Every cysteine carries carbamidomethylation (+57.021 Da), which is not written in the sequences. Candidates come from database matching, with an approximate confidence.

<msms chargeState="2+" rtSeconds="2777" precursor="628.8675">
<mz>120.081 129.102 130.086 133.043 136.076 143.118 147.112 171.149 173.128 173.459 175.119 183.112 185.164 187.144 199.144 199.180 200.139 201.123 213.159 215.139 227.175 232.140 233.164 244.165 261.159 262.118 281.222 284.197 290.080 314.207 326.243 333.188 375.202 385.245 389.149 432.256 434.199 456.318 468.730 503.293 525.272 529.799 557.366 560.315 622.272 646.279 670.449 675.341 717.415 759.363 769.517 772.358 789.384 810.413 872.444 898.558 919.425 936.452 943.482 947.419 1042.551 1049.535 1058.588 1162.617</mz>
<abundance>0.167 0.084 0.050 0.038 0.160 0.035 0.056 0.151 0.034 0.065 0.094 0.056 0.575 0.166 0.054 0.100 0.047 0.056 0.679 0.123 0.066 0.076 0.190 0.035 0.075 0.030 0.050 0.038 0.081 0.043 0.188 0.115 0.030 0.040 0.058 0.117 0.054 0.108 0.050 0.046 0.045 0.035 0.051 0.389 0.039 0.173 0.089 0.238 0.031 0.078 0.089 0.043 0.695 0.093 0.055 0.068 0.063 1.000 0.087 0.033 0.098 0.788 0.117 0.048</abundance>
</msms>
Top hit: VVCEVLTPLVK
Confidence: high, 90%
Not ruled out: -
Precursor error: -0.4 ppm
Explained intensity: 11%
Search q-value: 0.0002
Measured neutral mass: 1255.720 Da
Residues whose order the peaks leave open: P8-V10
Marked peaks:
147.112	y1
456.318	y4
557.366	y5
670.449	y6
769.517	y7
898.558	y8
1058.588	y9
529.799	y9^2
199.144	b2
129.102	y1-H2O
130.086	y1-NH3
171.149	a2
133.043	imm(C(cam))

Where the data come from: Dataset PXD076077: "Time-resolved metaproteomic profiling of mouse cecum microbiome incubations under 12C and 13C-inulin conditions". Proteins were subjected to digestion with trypsin. Fragmentation by HCD; spectra measured on Orbitrap Fusion.